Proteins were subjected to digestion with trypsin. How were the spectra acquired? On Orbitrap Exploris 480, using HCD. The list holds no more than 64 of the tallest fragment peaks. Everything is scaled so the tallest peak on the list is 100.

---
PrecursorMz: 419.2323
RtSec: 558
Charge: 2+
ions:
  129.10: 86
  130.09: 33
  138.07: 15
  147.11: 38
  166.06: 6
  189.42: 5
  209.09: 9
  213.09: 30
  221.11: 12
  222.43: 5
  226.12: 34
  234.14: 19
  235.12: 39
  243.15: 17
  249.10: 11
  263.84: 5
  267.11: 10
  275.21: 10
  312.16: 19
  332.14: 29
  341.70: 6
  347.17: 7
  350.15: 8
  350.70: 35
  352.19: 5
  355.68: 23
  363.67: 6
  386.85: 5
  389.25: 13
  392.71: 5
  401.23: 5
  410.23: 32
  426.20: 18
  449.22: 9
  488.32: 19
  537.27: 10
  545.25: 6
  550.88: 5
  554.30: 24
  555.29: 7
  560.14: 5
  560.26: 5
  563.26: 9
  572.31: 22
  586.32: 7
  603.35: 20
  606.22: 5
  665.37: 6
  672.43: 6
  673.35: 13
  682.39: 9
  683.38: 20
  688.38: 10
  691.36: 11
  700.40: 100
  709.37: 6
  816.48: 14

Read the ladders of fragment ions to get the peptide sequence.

The precursor ion at m/z 419.2323 carries charge 2+, so its neutral mass is 836.450 Da.

y ions read from the C-terminal end; the starting point is water plus a proton (19.018):
y1 147.11: +128.09 = K
y2 275.21: +128.10 = K
y3 389.25: +114.04 = N
y4 488.32: +99.07 = V
y5 603.35: +115.03 = D
y6 700.40: +97.05 = P
Last y ion to whole peptide (MH+): 137.06 = H

Stepping through the b ions from the N-terminus, beginning from a proton (1.007):
b2 235.12: +234.11 = a gap (could be A + Y, or F + S, or H + P, in either order)
b3 350.15: +115.03 = D
b4 449.22: +99.07 = V
b5 563.26: +114.04 = N
b6 691.36: +128.10 = K
Beyond the last b ion, up to the whole peptide (MH+, less water): 128.09 = K

Assigned peptide HPDVNKK, theoretical mass 836.450 Da.

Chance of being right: 99%
Annotated peaks:
- y1 +K, 147.11
- y2 +K, 275.21
- y3 +N, 389.25
- y4 +V, 488.32
- y5 +D, 603.35
- y6 +P, 700.40
- y6^2+, 350.70
- b2 +HP, 235.12
- b3 +D, 350.15
- b4 +V, 449.22
- b5 +N, 563.26
- b6 +K, 691.36
- y1-H2O, 129.10
- y1-NH3, 130.09
- y5-NH3, 586.32
- y6-H2O, 682.39
- y6-NH3, 683.38
- y6-H2O^2+, 341.70
- b3-H2O, 332.14
- b5-H2O, 545.25
- b6-H2O, 673.35
- precursor-H2O^2+, 410.23
- int(PD), 213.09
- int(NK), 243.15
- int(PDV), 312.16
- int(PDVN), 426.20
- int(PDVNK), 554.30